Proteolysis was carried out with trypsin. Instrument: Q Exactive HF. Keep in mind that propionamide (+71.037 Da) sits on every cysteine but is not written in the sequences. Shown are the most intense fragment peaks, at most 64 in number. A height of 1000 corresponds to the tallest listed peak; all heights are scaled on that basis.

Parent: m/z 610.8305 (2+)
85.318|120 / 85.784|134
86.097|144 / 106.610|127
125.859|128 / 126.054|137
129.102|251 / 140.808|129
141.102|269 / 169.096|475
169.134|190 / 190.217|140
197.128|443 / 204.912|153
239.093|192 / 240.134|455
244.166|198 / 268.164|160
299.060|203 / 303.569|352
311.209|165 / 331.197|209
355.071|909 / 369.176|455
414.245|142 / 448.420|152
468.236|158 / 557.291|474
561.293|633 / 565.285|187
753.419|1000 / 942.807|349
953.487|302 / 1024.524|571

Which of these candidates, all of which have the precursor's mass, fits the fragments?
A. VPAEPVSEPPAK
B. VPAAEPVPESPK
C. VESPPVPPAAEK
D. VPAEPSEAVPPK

B

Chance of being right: 0.99
Assignments: 129.102 (y1-H2O); 141.102 (int PA-CO); 169.096 (int PA); 169.134 (a2); 197.128 (b2); 240.134 (int PAA); 244.166 (y2); 268.164 (b3); 331.197 (y3); 369.176 (int PAAE); 468.236 (b5); 557.291 (y5); 561.293 (y11 2+); 753.419 (y7); 953.487 (y9); 1024.524 (y10)